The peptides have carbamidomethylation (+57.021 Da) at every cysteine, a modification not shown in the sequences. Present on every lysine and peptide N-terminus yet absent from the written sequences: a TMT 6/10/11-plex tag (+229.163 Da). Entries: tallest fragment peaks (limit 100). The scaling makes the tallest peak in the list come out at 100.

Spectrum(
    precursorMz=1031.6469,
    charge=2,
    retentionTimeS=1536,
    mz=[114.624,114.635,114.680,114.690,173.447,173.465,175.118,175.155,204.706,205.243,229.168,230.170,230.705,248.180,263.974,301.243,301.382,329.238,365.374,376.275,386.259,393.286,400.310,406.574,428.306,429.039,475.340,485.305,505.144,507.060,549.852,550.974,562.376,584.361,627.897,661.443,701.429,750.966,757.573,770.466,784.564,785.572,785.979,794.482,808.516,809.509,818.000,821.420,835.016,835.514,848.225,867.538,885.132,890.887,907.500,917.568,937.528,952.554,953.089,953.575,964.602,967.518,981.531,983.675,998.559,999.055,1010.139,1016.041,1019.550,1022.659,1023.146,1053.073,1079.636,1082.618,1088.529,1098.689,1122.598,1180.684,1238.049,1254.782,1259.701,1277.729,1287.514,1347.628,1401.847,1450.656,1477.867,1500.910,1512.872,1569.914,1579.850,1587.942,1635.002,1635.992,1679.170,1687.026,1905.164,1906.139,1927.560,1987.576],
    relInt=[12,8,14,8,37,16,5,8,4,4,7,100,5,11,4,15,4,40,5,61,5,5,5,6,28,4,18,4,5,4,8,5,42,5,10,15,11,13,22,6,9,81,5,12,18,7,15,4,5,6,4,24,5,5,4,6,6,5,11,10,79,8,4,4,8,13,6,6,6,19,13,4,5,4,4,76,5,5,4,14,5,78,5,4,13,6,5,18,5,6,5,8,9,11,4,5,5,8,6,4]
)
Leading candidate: VVKPTDGVFVSVK
Reliability: very high, 99%
Runners-up: nothing close
Modified residues: only the fixed ones
Molecular formula: C88[13C]12H167N18[15N]3O24
Monoisotopic mass: 2061.2806 Da
Explained intensity: 69%
Bonds covered: 11 of 12
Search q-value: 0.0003
Peaks accounted for: cleaved tag = 230.170; b3 = 785.572; y7 = 964.602; y10 = 1277.729; b6 = 1098.689; y1 = 376.275; y3 = 562.376; b1 = 329.238; b2 = 428.306; y12(2+) = 867.538; a3 = 757.573; prec-H2O(2+) = 1022.659; b10 = 1500.910; y5 = 808.516; y2 = 475.340; y11(2+) = 818.000; a1 = 301.243; y4 = 661.443; b8 = 1254.782; prec-NH3(2+) = 1023.146; b10(2+) = 750.966; b9 = 1401.847; b11(2+) = 794.482; b9(2+) = 701.429; y11 M+1 = 1635.992; b8(2+) = 627.897; y11 = 1635.002; b6(2+) = 549.852; b11 = 1587.942; b12-NH3(2+) = 835.514; b11-H2O = 1569.914; y9 = 1180.684; y8 = 1079.636; b12 = 1687.026; a2 = 400.310; y10-H2O = 1259.701; b12-H2O(2+) = 835.016; b11-NH3(2+) = 785.979; b5 = 983.675

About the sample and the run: The sample was prepared from Arabidopsis thaliana. Experimental condition: material: seedling. The digest was prepared with trypsin. Spectra were acquired by HCD fragmentation; the instrument was Q Exactive.